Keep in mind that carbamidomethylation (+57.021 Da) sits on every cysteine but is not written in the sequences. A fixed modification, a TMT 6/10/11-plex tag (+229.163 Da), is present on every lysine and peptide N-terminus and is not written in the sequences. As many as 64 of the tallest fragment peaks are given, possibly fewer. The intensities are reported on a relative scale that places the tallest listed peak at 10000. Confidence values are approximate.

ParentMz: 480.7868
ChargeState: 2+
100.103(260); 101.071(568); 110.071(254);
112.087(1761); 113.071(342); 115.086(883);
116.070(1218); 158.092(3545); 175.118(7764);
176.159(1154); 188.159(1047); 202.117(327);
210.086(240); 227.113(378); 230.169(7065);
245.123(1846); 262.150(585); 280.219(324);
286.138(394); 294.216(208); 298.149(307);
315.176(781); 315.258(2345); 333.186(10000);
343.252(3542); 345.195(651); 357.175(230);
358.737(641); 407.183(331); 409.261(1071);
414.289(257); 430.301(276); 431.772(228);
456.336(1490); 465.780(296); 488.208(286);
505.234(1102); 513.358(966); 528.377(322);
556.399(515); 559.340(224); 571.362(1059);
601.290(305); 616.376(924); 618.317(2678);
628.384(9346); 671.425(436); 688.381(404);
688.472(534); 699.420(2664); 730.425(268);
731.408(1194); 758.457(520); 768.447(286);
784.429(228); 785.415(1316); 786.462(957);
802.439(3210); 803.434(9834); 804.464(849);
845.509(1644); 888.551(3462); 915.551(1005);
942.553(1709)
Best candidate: ILGDASR, probability 98%
Elemental formula: C38[13C]4H74N11[15N]O13 | Error: -1.3 ppm | Intensity explained: 59% | Backbone bonds with an ion: 6 of 6 | Measured neutral mass: 959.559 Da
Peak annotations: 175.118 is y(1), 262.150 is y(2), 333.186 is y(3), 505.234 is y(5), 618.317 is y(6), 343.252 is b(1), 456.336 is b(2), 513.358 is b(3), 628.384 is b(4), 699.420 is b(5), 158.092 is y(1)-NH3, 245.123 is y(2)-NH3, 315.176 is y(3)-H2O, 488.208 is y(5)-NH3, 601.290 is y(6)-NH3, 768.447 is b(6)-H2O, 315.258 is a(1), 671.425 is a(5), 286.138 is int(LGD), 357.175 is int(LGDA), 112.087 is R-NH3 immonium, 230.169 is intact tag

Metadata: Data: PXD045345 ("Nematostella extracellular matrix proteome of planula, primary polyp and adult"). The sample material stems from Nematostella vectensis. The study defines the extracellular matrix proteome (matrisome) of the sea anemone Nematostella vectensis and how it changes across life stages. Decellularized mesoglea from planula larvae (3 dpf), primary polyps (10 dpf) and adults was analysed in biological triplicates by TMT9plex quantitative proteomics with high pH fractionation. The sample: material: decellularized mesoglea (extracellular matrix). Digestion protease: trypsin. Spectrometer: Q Exactive.